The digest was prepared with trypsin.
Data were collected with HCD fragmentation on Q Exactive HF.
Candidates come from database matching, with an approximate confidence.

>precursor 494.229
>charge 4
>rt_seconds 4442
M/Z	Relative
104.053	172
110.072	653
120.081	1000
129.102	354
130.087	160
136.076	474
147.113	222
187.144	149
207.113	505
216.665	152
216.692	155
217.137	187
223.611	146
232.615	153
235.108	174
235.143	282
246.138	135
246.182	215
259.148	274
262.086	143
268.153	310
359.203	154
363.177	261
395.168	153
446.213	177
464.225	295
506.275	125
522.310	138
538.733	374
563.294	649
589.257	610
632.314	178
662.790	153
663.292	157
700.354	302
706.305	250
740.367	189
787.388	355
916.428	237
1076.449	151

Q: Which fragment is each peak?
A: imm. H 110.072; imm. F 120.081; int. SF-28 207.113; b4-18^2+ 223.611; b4^2+ 232.615; int. SF 235.108; int. TC[Carbamidomethyl] 262.086; y3 359.203; b3 363.177; b4-18 446.213; b4 464.225; y4 506.275; y9^2+ 538.733; b5 563.294; y10^2+ 589.257; b6-18 632.314; y11^2+ 662.790; y11^2+ M+1 663.292; y6 700.354; b12^2+ 706.305; y7 787.388; y8 916.428; y9 1076.449

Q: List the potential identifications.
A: PQHTVSFTC[Carbamidomethyl]ESHGFSPR
Estimated probability: 99%